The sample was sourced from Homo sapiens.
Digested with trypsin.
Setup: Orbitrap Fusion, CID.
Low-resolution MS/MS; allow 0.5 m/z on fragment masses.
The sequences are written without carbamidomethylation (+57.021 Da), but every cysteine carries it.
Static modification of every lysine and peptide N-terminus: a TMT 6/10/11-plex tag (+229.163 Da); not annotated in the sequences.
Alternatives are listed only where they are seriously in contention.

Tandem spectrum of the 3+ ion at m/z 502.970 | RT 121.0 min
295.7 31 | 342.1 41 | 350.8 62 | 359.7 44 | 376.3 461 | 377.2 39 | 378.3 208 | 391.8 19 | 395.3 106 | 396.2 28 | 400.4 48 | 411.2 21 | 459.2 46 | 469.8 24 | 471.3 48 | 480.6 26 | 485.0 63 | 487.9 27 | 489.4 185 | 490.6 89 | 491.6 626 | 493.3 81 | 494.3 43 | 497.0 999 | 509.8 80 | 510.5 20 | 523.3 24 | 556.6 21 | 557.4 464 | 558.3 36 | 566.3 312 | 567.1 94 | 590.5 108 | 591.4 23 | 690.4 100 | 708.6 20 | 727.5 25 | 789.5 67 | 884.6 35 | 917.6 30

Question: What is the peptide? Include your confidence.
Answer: LMSEVQTLK [confident]

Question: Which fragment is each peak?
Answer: 295.7 is y3^2, 359.7 is y4^2, 376.3 is y1, 377.2 is y1 13C, 395.3 is b5^2, 459.2 is b6^2, 489.4 is y2, 497.0 is precursor-H2O^3, 509.8 is b7^2, 557.4 is b8-H2O^2, 566.3 is b8^2, 590.5 is y3, 591.4 is y3 13C, 690.4 is b4, 789.5 is b5, 917.6 is b6

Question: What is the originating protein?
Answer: Tax1-binding protein 1 (TAX1BP1, Q86VP1), residues 297 to 305.

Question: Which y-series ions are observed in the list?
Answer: y1, y2, y3 and y4.

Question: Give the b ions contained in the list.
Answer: b4, b5, b6, b7 and b8.

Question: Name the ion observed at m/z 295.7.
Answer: mz=295.7; ion=y3^2; description=the last 3 residues (TLK), charge 2+